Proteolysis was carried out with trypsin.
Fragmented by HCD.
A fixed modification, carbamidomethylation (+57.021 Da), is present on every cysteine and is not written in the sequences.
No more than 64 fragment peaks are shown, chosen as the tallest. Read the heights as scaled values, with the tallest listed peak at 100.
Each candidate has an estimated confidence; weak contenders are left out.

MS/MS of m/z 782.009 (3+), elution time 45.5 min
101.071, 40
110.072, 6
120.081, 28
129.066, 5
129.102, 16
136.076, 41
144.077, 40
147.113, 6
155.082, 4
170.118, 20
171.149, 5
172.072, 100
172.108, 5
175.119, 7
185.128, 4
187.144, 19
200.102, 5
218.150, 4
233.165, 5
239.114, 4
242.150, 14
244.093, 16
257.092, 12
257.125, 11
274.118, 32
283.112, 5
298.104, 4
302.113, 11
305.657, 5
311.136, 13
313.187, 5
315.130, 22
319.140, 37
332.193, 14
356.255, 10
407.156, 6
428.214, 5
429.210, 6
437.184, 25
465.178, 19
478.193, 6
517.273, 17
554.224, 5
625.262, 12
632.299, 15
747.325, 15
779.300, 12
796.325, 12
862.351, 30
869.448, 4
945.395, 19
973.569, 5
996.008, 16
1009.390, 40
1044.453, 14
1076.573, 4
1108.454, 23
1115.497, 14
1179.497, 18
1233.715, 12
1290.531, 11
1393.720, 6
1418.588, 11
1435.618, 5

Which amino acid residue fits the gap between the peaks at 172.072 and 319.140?
Subtraction gives 147.068, which matches the residue mass of phenylalanine (F) (147.068).

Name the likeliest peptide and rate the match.
[Carbamyl]-QFYDQALQQAVM[Oxidation]DDDANNAK, probability 85%

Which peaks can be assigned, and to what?
172.07 -> b1; 136.08 -> imm. Y; 1009.39 -> y9; 101.07 -> imm. Q; 144.08 -> a1; 319.14 -> b2; 862.35 -> y8; 120.08 -> imm. F; 1108.45 -> y10; 315.13 -> DQA internal; 945.40 -> y9-CH4SO; 465.18 -> b3-NH3; 1179.50 -> y11; 517.27 -> y5; 244.09 -> DQ internal; 129.10 -> y1-H2O; 632.30 -> y6; 747.33 -> y7; 1044.45 -> y10-CH4SO; 242.15 -> LQ internal; 332.19 -> y3; 1115.50 -> y11-CH4SO; 779.30 -> b6-NH3; 796.33 -> b6; 302.11 -> b2-NH3; 257.13 -> QQ internal; 1418.59 -> y13-NH3; 1290.53 -> y12-NH3; 478.19 -> YDQA internal; 147.11 -> y1; 407.16 -> YDQ internal; 429.21 -> y4-NH3; 1435.62 -> y13; 313.19 -> QAL internal; 428.21 -> DQAL internal; 200.10 -> QA internal; 554.22 -> FYDQ internal; 172.11 -> QA-CO internal; 218.15 -> y2; 185.13 -> AL internal